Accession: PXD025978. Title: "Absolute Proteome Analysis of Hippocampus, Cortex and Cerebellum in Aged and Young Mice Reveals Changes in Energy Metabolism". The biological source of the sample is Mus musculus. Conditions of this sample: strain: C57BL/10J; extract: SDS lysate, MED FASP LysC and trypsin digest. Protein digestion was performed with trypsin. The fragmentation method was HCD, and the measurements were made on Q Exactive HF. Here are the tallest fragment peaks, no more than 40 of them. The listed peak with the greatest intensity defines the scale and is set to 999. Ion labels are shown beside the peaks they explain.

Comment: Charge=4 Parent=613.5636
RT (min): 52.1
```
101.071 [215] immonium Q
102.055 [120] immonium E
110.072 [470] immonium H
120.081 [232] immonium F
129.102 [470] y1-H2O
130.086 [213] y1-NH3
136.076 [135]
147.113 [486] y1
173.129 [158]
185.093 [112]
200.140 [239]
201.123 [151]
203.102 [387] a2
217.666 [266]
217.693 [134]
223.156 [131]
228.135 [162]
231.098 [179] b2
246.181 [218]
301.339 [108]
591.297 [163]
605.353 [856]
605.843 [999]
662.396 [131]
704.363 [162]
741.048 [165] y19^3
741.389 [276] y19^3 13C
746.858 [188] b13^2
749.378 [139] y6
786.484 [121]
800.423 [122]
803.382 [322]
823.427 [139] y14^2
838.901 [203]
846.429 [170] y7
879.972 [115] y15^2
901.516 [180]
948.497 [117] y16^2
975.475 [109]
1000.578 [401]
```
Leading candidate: TETSHHLSLDRTNIPPETFQK, 90%
Modifications: none
Calculated monoisotopic mass: 2450.2190 Da
Backbone bonds with an ion: 8 of 20
Organism: Mus musculus